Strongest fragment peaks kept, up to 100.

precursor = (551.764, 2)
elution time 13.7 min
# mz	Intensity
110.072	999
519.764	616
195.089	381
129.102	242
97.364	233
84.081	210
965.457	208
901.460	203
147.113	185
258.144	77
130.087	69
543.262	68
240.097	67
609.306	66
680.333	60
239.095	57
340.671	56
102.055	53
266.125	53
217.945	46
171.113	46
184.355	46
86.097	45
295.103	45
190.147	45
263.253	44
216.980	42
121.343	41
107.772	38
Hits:
* HGATLEAM[Oxidation]EK, probability 99%
PTMs: oxidation on M8
Molecular formula: C45H75N13O17S
Matched intensity: 81%
Bond coverage: 6 of 9
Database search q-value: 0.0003
Order not fixed by the main ion series: T4-E6, M8-E9
Fragment assignments:
mz,ion
84.081,imm K-NH3
86.097,imm L/I
102.055,imm E
110.072,imm H
129.102,y1-H2O
130.087,y1-NH3
147.113,y1
195.089,b2
258.144,y2-H2O
266.125,b3
340.671,b7++
519.764,p-CH4SO++
609.306,b6
680.333,b7
901.460,y9-CH4SO
965.457,y9

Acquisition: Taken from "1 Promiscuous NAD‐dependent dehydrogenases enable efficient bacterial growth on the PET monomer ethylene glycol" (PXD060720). The origin of the sample is Paracoccus denitrificans SD1. Sample conditions: material: cells. Peptides were generated by digestion with trypsin. Fragmentation was carried out by HCD, with Orbitrap Exploris 480 as the instrument.